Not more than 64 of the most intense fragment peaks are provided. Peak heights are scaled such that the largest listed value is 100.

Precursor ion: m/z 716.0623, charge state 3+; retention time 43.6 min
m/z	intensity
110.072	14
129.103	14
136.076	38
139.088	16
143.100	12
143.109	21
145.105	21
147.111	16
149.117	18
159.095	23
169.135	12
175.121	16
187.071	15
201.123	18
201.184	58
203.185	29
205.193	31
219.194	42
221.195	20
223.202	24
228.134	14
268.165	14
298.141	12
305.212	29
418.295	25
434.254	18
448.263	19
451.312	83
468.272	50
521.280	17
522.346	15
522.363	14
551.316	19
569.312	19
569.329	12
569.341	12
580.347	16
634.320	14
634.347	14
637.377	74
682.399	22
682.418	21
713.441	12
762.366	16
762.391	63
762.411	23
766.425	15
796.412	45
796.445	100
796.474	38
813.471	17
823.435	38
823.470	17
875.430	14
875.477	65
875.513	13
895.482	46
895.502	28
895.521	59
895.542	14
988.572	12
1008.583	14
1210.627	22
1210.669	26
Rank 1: [iTRAQ8plex]-YTLNVLSDLGEGEK[iTRAQ8plex]
Assignment confidence: confident, 99%
Precursor mass error: -6.0 ppm
Backbone bonds with an ion: 12 of 13
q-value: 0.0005
Species: Felis catus
Measured neutral mass: 2145.165 Da
Fragment ions: {"451.312": "y1 +K[iTRAQ8plex]", "580.347": "y2 +E", "637.377": "y3 +G", "766.425": "y4 +E", "823.435": "y5 +G", "468.272": "b1 +[iTRAQ8plex]-Y", "569.329": "b2 +T", "682.399": "b3 +L", "796.445": "b4 +N", "895.521": "b5 +V", "1008.583": "b6 +L", "1210.669": "b8 +SD", "551.316": "b2-18", "136.076": "imm Y", "305.212": "whole tag"}

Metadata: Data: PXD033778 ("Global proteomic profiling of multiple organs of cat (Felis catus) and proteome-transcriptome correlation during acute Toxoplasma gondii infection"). The sample is from Felis catus. Sample conditions: time: 7 days post-infection. enzyme=trypsin. For these measurements the instrument was TripleTOF 5600.